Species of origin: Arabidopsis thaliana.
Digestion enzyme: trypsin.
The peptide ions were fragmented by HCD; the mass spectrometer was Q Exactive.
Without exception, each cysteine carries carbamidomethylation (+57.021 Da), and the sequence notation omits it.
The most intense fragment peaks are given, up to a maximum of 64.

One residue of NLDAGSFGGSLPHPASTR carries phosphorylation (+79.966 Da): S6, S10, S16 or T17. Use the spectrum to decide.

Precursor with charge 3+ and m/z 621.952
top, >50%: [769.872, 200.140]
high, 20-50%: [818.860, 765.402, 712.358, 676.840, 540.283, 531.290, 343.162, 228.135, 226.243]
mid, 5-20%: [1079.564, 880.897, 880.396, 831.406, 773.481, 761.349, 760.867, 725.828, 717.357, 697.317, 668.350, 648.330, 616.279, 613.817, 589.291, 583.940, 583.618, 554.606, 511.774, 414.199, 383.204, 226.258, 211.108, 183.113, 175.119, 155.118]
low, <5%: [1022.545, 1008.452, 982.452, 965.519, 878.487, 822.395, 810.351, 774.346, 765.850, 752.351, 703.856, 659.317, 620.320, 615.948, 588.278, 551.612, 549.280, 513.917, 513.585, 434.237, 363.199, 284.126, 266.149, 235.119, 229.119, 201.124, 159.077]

There is a fit between y11++ at 540.283, y12++ at 613.817 and y11+ at 1079.564 and S6, and none between y11++ at 540.283, y12++ at 613.817 and y11+ at 1079.564 and S10. Evidence: y5+ at 531.290, y11++ at 540.283 and y7+ at 765.402. Fits S6. Does not fit S16. Ion(s) y5+ at 531.290, y11++ at 540.283 and y7+ at 765.402: match for S6, no match for T17. The peptide is NLDAGS(ph)FGGSLPHPASTR; the site is S6.

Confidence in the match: confident, 99%
Interpreted peaks: 159.077 is internal-AS, 175.119 is y1+, 183.113 is internal-SL-H2O, 200.140 is a2+, 201.124 is internal-SL, 211.108 is b2-NH3+, 228.135 is b2+, 229.119 is internal-LD, 235.119 is internal-PH, 266.149 is y5++, 343.162 is b3+, 363.199 is y3+, 383.204 is y7++, 414.199 is b4+, 434.237 is y4+, 511.774 is y10++, 531.290 is y5+, 540.283 is y11++, 583.940 is y17+++, 589.291 is precursor-H3PO4+++, 613.817 is y12++, 615.948 is precursor-H2O+++, 616.279 is precursor-NH3+++, 648.330 is y13-H3PO4++, 668.350 is y6+, 676.840 is y14-H3PO4++, 697.317 is y13++, 712.358 is y15-H3PO4++, 725.828 is y14++, 761.349 is y15++, 765.402 is y7+, 769.872 is y16-H3PO4++, 810.351 is y16-NH3++, 818.860 is y16++, 878.487 is y8+, 965.519 is y9+, 1022.545 is y10+, 1079.564 is y11+